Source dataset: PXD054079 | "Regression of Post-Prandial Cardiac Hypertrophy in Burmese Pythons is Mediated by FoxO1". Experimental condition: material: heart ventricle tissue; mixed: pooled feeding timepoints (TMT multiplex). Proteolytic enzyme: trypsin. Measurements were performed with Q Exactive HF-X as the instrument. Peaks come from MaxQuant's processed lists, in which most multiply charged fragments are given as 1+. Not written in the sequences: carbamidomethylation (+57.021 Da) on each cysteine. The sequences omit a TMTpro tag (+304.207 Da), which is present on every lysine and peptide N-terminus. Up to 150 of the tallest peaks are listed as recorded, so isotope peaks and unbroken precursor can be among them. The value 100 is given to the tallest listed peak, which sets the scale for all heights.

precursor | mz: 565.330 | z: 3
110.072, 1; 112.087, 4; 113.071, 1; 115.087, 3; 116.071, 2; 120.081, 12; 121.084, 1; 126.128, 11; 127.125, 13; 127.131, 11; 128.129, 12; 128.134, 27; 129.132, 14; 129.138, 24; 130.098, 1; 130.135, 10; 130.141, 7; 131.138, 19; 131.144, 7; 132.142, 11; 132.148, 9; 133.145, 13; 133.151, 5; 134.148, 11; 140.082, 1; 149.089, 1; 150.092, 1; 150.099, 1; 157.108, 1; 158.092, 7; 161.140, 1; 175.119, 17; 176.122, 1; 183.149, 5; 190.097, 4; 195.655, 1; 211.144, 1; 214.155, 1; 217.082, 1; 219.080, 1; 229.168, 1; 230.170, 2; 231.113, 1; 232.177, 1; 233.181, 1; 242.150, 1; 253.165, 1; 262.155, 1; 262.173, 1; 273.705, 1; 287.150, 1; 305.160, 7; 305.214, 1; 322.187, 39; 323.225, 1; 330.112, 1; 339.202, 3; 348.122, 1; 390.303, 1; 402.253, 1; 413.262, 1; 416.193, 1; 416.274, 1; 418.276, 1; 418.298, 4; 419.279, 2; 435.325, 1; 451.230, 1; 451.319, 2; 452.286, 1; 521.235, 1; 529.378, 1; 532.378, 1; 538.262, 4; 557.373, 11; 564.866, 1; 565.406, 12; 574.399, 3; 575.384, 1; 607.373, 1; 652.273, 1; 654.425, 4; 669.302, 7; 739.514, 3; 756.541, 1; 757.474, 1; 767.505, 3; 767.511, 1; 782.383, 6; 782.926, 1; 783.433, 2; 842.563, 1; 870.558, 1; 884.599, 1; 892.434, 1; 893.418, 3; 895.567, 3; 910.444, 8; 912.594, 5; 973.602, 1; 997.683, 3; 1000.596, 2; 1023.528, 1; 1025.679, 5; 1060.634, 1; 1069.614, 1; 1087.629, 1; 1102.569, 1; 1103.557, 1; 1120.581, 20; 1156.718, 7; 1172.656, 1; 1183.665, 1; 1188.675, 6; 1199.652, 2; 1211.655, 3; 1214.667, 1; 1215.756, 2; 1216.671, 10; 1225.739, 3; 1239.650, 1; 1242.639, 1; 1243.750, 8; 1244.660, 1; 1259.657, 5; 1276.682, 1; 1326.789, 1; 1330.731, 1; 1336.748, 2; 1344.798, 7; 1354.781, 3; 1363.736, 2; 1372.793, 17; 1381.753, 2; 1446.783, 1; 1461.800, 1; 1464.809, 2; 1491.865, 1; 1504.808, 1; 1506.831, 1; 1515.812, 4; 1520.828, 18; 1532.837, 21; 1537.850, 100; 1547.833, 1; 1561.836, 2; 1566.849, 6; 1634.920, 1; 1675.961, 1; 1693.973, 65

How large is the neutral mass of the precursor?
1692.968 Da. Working: subtract the proton mass 1.00728 from the m/z, then multiply by 3.

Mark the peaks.
175.119 is y1+; 322.187 is y2+; 451.230 is y3+; 538.262 is y4+; 669.302 is y5+; 782.383 is y6+; 910.444 is y7+; 1023.528 is y8+; 1120.581 is y9+; 1276.682 is y10+; 418.298 is b1+; 574.399 is b2+; 912.594 is b5+; 1025.679 is b6+; 1156.718 is b7+; 1243.750 is b8+; 1372.793 is b9+; 157.108 is y1-H2O+; 158.092 is y1-NH3+; 305.160 is y2-NH3+; 521.235 is y4-NH3+; 652.273 is y5-NH3+; 892.434 is y7-H2O+; 893.418 is y7-NH3+; 1102.569 is y9-H2O+; 1103.557 is y9-NH3+; 1259.657 is y10-NH3+; 557.373 is b2-NH3+; 654.425 is b3-NH3+; 767.505 is b4-NH3+; 895.567 is b5-NH3+; 1225.739 is b8-H2O+; 1354.781 is b9-H2O+; 390.303 is a1+; 884.599 is a5+; 997.683 is a6+; 1215.756 is a8+; 1344.798 is a9+; 1693.973 is precursor+; 183.149 is internal PI-CO; 211.144 is internal PI; 214.155 is internal IQ-CO; 217.082 is internal SE; 219.080 is internal MS; 242.150 is internal IQ; 330.112 is internal MSE-H2O; 339.202 is internal PIQ; 348.122 is internal MSE; 452.286 is internal PIQI; 112.087 is R-NH3 immonium; 120.081 is F immonium; 305.214 is intact tag; 126.128 is tag reporter; 127.125 is tag reporter; 127.131 is tag reporter; 128.129 is tag reporter; 128.134 is tag reporter; 129.132 is tag reporter; 129.138 is tag reporter; 130.135 is tag reporter; 130.141 is tag reporter; 131.138 is tag reporter; 131.144 is tag reporter; 132.142 is tag reporter; 132.148 is tag reporter; 133.145 is tag reporter; 133.151 is tag reporter; 134.148 is tag reporter; 121.084 is F immonium 13C; 176.122 is y1+ 13C

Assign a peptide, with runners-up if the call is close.
IRPIQIMSEFR
Confidence in the match: 0.99
Alternatives: none

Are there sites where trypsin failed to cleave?
Zero missed sites.

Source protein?
Catenin alpha-3-like (LOC103054171, A0A9F3QRN8), residues 136 to 146.